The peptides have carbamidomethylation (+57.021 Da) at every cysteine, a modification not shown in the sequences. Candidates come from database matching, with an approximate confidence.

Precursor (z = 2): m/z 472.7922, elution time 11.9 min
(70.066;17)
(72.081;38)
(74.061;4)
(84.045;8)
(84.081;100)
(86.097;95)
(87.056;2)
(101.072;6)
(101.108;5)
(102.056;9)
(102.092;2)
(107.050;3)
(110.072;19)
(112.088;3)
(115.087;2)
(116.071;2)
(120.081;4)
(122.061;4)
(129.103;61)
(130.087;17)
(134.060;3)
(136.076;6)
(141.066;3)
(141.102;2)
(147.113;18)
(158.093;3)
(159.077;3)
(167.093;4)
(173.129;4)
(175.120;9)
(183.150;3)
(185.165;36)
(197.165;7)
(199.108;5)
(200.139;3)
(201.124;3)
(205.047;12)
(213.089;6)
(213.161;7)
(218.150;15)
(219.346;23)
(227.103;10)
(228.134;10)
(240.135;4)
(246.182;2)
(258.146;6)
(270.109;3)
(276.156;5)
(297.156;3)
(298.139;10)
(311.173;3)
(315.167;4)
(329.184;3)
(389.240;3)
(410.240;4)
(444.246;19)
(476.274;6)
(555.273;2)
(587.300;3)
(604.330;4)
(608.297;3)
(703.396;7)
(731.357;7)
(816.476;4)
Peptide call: KLVQSLEK (99%)
Modifications: none | Chemical formula: C42H77N11O13 | Monoisotopic mass: 943.5702 Da | Source protein: Eukaryotic peptide chain release factor subunit 1 (SUP45, P12385) | Location: 16-23 | Taxon: Saccharomyces cerevisiae | Observed mass: 943.570 Da | Residues whose order the peaks leave open: none
Annotated peaks:
- 147.113: y1+
- 276.156: y2+
- 389.240: y3+
- 476.274: y4+
- 604.330: y5+
- 703.396: y6+
- 816.476: y7+
- 129.103: y1-H2O+
- 130.087: y1-NH3+
- 258.146: y2-H2O+
- 587.300: y5-NH3+
- 101.108: a1+
- 297.156: VQS-H2O internal
- 311.173: QSL-H2O internal
- 315.167: VQS internal
- 329.184: QSL internal
- 72.081: Imm-V
- 84.045: Imm-E-H2O
- 84.081: Imm-K-NH3
- 86.097: Imm-L/I
- 101.072: Imm-Q
- 102.056: Imm-E

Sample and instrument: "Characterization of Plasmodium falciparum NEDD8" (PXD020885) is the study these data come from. Sample: Saccharomyces cerevisiae. Sample conditions: strain: BY4741; material: anti-HA immunoprecipitate of cell lysate; genotype: rub1 deletion expressing HA-tagged P. falciparum NEDD8; treatment: anti-HA immunoprecipitation; medium: YPD; extract: in-gel tryptic digest. Proteins were cut into peptides with trypsin. Instrument = Q Exactive HF; fragmentation = HCD.